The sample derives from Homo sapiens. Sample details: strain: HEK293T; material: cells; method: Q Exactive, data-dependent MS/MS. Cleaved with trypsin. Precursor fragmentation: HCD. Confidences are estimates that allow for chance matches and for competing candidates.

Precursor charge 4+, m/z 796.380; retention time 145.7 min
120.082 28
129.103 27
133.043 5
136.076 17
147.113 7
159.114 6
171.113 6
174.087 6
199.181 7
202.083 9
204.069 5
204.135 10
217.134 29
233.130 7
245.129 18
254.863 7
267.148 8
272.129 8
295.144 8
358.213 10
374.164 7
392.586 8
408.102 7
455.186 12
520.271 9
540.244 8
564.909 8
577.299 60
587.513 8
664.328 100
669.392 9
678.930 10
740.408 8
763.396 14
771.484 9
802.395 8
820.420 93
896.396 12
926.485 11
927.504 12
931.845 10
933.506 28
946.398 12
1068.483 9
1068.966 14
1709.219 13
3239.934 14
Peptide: AGDSEQTLQNHQQPN[Deamidated]GGEPFLIGVSGGTASGK [tentative]; else AGDSEQTLQN[Deamidated]HQQPNGGEPFLIGVSGGTASGK [doubtful]; else AGDSEQTLQNHQ[Deamidated]QPNGGEPFLIGVSGGTASGK [doubtful]; else AGDSEQ[Deamidated]TLQNHQQPNGGEPFLIGVSGGTASGK [doubtful]
Positional isomers that this scan does not fully resolve.
Annotation, assuming the first: y(1) at 147.113, y(2) at 204.135, y(6) at 520.271, y(7) at 577.299, y(8) at 664.328, y(9) at 763.396, y(10) at 820.420, y(11) at 933.506, b(20)++ at 1068.966, y(1)-H2O at 129.103, internal IG at 171.113, internal SGG at 202.083, internal PF-CO at 217.134, internal PF at 245.129, internal PFL at 358.213, F immonium at 120.082